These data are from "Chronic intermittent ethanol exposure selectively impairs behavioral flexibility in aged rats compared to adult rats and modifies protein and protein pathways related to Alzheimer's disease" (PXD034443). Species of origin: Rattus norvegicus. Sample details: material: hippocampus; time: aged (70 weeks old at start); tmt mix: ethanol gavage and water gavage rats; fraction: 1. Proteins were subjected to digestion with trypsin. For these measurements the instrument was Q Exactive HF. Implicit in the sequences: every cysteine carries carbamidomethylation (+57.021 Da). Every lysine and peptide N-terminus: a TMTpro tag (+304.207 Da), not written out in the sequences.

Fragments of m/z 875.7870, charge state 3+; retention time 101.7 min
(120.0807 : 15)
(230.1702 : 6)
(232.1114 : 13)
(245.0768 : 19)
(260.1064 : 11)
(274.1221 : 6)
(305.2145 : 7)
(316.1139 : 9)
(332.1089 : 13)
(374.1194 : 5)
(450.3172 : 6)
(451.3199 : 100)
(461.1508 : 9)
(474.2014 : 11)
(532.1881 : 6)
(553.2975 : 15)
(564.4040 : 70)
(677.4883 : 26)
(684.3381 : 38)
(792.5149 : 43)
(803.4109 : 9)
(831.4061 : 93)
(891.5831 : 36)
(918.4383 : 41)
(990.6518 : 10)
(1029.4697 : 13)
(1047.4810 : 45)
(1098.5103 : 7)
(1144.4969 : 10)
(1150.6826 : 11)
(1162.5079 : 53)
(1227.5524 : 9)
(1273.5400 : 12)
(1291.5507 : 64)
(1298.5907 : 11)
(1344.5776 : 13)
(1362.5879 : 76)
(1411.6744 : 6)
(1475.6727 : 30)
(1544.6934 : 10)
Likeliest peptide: TM[Oxidation]MFSEDEALCVVDLLK [very strong, 98%]
PTMs: oxidation on M2
Molecular formula: C102[13C]14H191N21[15N]4O36S3
Monoisotopic mass: 2624.3397 Da
Error: -0.2 ppm
Intensity explained: 97%
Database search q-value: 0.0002
Stretches of unproven order: T1-M2
Matched peaks: 120.0807 is imm F, 232.1114 is int(CV-CO), 245.0768 is int(ED), 260.1064 is int(CV), 274.1221 is int(LC), 305.2145 is tag ion, 316.1139 is int(DEA), 332.1089 is int(SED), 374.1194 is int(EDE), 451.3199 is y1, 461.1508 is int(SEDE), 474.2014 is int(EALC), 553.2975 is b2, 564.4040 is y2, 677.4883 is y3, 684.3381 is b3, 792.5149 is y4, 803.4109 is a4, 831.4061 is b4, 891.5831 is y5, 918.4383 is b5, 990.6518 is y6, 1029.4697 is b6-H2O, 1047.4810 is b6, 1098.5103 is b7-CH4SO, 1144.4969 is b7-H2O, 1150.6826 is y7, 1162.5079 is b7, 1227.5524 is b8-CH4SO, 1273.5400 is b8-H2O, 1291.5507 is b8, 1298.5907 is b9-CH4SO, 1344.5776 is b9-H2O, 1362.5879 is b9, 1411.6744 is b10-CH4SO, 1475.6727 is b10